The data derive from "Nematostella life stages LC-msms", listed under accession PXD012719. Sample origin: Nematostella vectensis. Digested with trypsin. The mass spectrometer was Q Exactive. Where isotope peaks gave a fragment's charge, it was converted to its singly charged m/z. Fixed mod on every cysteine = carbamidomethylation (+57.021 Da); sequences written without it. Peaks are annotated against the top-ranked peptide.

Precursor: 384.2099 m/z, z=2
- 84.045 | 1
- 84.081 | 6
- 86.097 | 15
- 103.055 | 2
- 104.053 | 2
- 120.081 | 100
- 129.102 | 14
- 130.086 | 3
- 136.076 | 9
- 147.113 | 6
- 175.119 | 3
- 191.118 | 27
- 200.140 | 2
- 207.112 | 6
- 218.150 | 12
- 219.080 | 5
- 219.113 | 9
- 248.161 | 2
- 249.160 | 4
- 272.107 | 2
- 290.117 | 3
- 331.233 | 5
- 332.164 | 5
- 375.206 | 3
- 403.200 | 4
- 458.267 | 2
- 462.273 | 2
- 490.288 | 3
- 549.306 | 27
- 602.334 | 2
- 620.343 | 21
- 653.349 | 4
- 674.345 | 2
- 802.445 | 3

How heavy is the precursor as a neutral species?
Multiplying (m/z − 1.00728) by 2 gives a neutral mass of 766.405 Da.

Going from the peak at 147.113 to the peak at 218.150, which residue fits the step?
The step is 71.037; alanine (A) has residue mass 71.037 and matches it.

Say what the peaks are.
m/z 147.113: y1 +K
m/z 218.150: y2 +A
m/z 331.233: y3 +I
m/z 462.273: y4 +M
m/z 549.306: y5 +S
m/z 620.343: y6 +A
m/z 219.113: b2 +FA
m/z 129.102: y1-H2O
m/z 130.086: y1-NH3
m/z 200.140: y2-H2O
m/z 602.334: y6-H2O
m/z 191.118: a2
m/z 375.206: parent-H2O^2+
m/z 219.080: int(SM)
m/z 272.107: int(ASM-H2O)
m/z 290.117: int(ASM)
m/z 332.164: int(SMI)
m/z 403.200: int(ASMI)
m/z 84.081: immonium K-NH3
m/z 86.097: immonium L/I
m/z 104.053: immonium M
m/z 120.081: immonium F

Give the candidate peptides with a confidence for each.
#1 FASMIAK (confident)

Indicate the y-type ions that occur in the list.
y1, y2, y3, y4, y5 and y6.

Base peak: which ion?
The peak at m/z 120.081 belongs to immonium F, i.e. the immonium ion of phenylalanine.

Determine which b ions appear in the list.
b2.

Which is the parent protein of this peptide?
Phospholipase A2-like central domain-containing protein (NEMVEDRAFT_v1g105508, A7S5K1), residues 20 to 26.